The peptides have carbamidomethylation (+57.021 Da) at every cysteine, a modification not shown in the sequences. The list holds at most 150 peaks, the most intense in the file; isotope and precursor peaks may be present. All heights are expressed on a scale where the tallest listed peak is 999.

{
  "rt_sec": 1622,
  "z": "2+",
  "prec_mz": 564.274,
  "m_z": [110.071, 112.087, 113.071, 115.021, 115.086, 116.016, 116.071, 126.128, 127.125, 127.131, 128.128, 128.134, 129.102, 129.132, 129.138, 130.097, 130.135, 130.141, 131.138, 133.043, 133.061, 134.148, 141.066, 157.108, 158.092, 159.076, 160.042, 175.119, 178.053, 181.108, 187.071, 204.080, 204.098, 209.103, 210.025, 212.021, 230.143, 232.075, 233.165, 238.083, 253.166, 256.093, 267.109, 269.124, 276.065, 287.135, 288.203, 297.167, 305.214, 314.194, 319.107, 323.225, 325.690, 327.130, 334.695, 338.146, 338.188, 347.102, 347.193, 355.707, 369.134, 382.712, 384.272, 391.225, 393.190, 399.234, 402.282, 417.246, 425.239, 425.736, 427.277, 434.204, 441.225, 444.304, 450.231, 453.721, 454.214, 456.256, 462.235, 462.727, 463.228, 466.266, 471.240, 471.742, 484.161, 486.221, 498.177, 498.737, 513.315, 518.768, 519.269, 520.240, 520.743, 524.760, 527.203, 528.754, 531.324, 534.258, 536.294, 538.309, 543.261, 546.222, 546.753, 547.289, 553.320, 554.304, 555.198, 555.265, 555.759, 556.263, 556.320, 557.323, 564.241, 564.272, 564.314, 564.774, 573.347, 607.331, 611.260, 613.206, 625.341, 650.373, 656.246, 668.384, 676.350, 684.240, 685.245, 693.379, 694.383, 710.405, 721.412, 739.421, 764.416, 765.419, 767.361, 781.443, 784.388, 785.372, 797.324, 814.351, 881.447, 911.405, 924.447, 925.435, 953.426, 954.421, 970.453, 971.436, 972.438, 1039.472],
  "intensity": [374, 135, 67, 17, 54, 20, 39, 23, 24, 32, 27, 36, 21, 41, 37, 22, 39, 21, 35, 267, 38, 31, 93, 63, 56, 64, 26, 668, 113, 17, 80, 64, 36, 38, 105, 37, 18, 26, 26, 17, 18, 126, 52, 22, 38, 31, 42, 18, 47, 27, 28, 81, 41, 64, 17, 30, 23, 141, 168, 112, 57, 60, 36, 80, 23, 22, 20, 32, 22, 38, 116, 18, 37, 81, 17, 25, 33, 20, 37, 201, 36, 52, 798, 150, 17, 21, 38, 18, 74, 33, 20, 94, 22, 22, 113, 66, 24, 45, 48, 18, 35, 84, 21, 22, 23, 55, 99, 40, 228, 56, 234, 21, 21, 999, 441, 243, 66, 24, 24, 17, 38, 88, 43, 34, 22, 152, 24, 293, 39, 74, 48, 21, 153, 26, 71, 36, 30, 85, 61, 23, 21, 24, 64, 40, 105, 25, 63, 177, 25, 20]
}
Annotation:
- y1+ +R, 175.119
- y3+ +LR, 444.304
- y4+ +E, 573.347
- y5+ +H, 710.405
- y5++, 355.707
- y6+ +A, 781.443
- y6++, 391.225
- y7++ +C, 471.240
- y8++ +D, 528.754
- b2+ +AD, 187.071
- b3+ +C, 347.102
- b5+ +AH, 555.198
- b6+ +E, 684.240
- b7+ +L, 797.324
- b8+ +R, 953.426
- y1-H2O+, 157.108
- y1-NH3+, 158.092
- y2-NH3+, 314.194
- y3-NH3+, 427.277
- y4-NH3+, 556.320
- y5-NH3+, 693.379
- y5-NH3++, 347.193
- y6-NH3+, 764.416
- y6-NH3++, 382.712
- y7-NH3+, 924.447
- y7-H2O++, 462.235
- y7-NH3++, 462.727
- y8-NH3+, 1039.472
- y8-NH3++, 520.240
- a2+, 159.076
- a3+, 319.107
- a5+, 527.203
- a6+, 656.246
- a8+, 925.435
- prec-H2O++, 555.265
- prec-NH3++, 555.759
- prec++, 564.272
- internal AH-CO, 181.108
- internal CA-CO, 204.080
- internal AH, 209.103
- internal CA, 232.075
- internal HE, 267.109
- internal DC, 276.065
- internal AHE, 338.146
- internal CAH, 369.134
- internal ELR, 399.234
- internal DCAH, 484.161
- internal CAHE, 498.177
- internal HELR, 536.294
- imm. H, 110.071
- imm. R-NH3, 112.087
- imm. C(cam), 133.043
- y7-NH3++ 13C, 463.228
- y7++ 13C, 471.742
- y8-NH3++ 13C, 520.743
- prec-NH3++ 13C, 556.263
- y4-NH3+ 13C, 557.323
- prec++ 13C, 564.774
- b6+ 13C, 685.245
- y5-NH3+ 13C, 694.383
- y6-NH3+ 13C, 765.419
- b8+ 13C, 954.421
Proposed sequence: ADCAHELRR (confidence 99%)
Chemical formula: C44H74N18O15S
Matched intensity: 67%
Cleavages seen: 8 of 8
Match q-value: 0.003
Protein's organism: Mus musculus
Precursor neutral mass: 1126.533 Da
Specificity: one end was not made by the enzyme

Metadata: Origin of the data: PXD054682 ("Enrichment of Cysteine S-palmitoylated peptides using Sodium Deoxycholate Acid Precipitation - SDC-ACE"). Species in the dataset: Acyrthosiphon pisum and Mus musculus. Recorded for this sample: material: tissue membrane protein fraction (pooled TMT mix of six tissues); tmt channels: kidney, heart, brain, liver, brown adipose tissue, white adipose tissue (2 replicates each), tissue mixture; extract: SDC-ACE enriched de-palmitoylated peptides; method: TMTpro labelling, high pH RP fractionation, Orbitrap Exploris 480, HCD; fraction: high pH fraction 02. The proteins underwent trypsin digestion. Fragmentation used: HCD.